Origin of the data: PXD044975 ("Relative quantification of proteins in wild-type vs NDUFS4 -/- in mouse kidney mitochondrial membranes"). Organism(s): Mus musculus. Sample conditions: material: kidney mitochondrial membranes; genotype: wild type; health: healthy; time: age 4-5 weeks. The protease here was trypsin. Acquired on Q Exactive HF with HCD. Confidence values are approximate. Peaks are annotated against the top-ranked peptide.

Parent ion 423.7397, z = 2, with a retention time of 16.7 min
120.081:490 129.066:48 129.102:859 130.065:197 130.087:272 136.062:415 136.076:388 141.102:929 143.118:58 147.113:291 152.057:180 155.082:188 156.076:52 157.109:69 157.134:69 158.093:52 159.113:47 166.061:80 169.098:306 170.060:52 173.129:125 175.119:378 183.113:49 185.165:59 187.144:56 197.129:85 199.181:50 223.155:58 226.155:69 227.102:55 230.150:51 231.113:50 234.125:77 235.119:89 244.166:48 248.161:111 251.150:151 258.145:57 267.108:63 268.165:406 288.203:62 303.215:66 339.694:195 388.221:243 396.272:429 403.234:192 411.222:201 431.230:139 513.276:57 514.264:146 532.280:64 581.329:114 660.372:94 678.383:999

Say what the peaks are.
{"y1 +K": 147.113, "y2 +T": 248.161, "y3 +Y": 411.222, "y5 +GL": 581.329, "y6 +P": 678.383, "y6^2": 339.694, "y7^2 +P": 388.221, "b2 +AP": 169.098, "y1-18": 129.102, "y1-17": 130.087, "y2-18": 230.150, "y6-18": 660.372, "a2": 141.102, "PG internal": 155.082, "PGL internal": 268.165, "PGLY internal": 431.230, "PGLYT internal": 532.280, "Y immonium": 136.076}

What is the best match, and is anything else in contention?
APPGLYTK
Reliability: secure, 99%
Lower-ranked matches: nothing close

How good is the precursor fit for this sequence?
Error in ppm: +0.2 (calculated m/z 423.7396).

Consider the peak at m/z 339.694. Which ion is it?
mz=339.694; ion=y6^2; description=the last 6 residues (PGLYTK), charge 2+

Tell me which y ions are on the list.
y1, y2, y3, y5, y6 and y7.

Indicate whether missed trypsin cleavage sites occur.
Zero missed sites.